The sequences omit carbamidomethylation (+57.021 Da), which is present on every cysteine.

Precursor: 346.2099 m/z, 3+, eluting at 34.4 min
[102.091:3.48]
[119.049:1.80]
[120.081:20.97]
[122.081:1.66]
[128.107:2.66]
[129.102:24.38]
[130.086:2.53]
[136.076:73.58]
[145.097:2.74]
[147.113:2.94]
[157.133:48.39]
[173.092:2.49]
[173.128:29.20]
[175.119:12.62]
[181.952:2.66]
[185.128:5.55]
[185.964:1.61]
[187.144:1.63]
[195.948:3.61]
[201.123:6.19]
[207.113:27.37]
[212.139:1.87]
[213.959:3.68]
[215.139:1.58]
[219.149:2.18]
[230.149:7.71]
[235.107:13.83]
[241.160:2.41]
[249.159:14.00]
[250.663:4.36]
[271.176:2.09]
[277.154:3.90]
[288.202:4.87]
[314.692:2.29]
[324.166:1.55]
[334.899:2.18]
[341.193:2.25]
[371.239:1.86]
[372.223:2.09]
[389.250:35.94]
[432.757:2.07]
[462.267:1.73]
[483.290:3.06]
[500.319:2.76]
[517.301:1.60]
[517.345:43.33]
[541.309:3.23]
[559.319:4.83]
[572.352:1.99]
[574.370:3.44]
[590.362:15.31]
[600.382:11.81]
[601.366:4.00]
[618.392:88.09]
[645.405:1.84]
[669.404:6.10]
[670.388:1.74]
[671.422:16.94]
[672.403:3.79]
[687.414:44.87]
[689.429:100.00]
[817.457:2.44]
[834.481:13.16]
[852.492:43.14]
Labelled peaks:
175.12,y1+
288.20,y2+
389.25,y3+
517.35,y4+
618.39,y5+
689.43,y6+
852.49,y7+
483.29,y8++
185.13,b2+
271.18,y2-NH3+
371.24,y3-H2O+
372.22,y3-NH3+
500.32,y4-NH3+
250.66,y4-NH3++
600.38,y5-H2O+
601.37,y5-NH3+
671.42,y6-H2O+
672.40,y6-NH3+
834.48,y7-H2O+
157.13,a2+
145.10,int(AT-CO)
173.09,int(AT)
187.14,int(TL-CO)
207.11,int(YA-CO)
212.14,int(TK-H2O)
215.14,int(TL)
230.15,int(TK)
235.11,int(YA)
249.16,int(LY-CO)
277.15,int(LY)
136.08,immonium Y
Proposed peptides:
1. ALYATKTLR - confident
Modifications: none
Calculated monoisotopic mass: 1035.6077 Da
Precursor error: +0.2 ppm
Backbone bonds with an ion: 8 of 8
Observed mass: 1035.608 Da

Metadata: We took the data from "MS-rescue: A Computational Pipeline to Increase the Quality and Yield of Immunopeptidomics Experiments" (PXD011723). Organism of origin: Homo sapiens. Measurement was carried out with no protease digestion. MS/MS acquired on Orbitrap Fusion Lumos.